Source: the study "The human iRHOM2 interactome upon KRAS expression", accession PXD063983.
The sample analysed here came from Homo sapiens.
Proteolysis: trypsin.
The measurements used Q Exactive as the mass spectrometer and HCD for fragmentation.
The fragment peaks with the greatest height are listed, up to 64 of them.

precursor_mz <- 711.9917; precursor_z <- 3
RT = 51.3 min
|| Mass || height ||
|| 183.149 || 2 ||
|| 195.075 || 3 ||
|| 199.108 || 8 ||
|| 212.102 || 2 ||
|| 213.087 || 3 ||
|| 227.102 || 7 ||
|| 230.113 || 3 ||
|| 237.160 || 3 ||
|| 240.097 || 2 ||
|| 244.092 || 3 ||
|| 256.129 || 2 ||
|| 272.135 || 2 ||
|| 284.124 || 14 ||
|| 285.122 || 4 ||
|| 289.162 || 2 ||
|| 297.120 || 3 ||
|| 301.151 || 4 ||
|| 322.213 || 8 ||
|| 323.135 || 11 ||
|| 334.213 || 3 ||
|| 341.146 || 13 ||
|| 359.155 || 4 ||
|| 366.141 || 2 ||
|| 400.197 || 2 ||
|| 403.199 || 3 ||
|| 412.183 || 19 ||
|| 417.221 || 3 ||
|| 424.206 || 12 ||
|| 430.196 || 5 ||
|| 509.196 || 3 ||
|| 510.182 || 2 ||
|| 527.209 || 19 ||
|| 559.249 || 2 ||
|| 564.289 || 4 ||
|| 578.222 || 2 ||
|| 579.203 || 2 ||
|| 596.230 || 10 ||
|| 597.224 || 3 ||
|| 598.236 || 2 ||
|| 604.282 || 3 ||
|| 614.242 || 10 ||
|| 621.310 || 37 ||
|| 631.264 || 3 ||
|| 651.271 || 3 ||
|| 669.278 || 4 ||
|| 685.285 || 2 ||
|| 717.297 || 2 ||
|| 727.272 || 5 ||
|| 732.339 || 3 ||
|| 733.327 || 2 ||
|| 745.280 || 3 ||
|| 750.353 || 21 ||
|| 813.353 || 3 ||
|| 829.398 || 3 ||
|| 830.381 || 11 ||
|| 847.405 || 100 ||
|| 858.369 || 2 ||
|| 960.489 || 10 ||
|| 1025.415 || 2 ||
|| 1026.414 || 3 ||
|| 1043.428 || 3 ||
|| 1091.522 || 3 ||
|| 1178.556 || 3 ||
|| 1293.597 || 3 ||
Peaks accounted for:
199.108	internal PE-CO
212.102	internal TQ-H2O
213.087	b2-H2O
227.102	internal PE
230.113	internal TQ
244.092	internal QD
272.135	y2-NH3
284.124	internal PGE
289.162	y2
301.151	internal TQA
341.146	b3-H2O
359.155	b3
400.197	y3-NH3
412.183	b4-H2O
417.221	y3
424.206	y7^2+
430.196	b4
527.209	internal PGEQD
559.249	internal PEGFQ
564.289	y4
604.282	y5-NH3
614.242	internal PGEQDS
621.310	y5
732.339	y6-H2O
733.327	y6-NH3
750.353	y6
829.398	y7-H2O
830.381	y7-NH3
847.405	y7
960.489	y8
1025.415	b10-H2O
1043.428	b10
1091.522	y9
1178.556	y10
1293.597	y11
Putative peptide: ETQAPGEQDSMLPEGFQNR, probability 99%
Modifications: none
Calculated monoisotopic mass: 2132.9433 Da
Error: +4.7 ppm
Intensity explained: 78%
Backbone bonds with an ion: 12 of 18
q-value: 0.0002
Source protein: Inactive rhomboid protein 2 (RHBDF2, Q6PJF5)
Organism: Homo sapiens
Observed mass: 2132.953 Da
Stretches of unproven order: E1-Q3, P5-Q8, N18-R19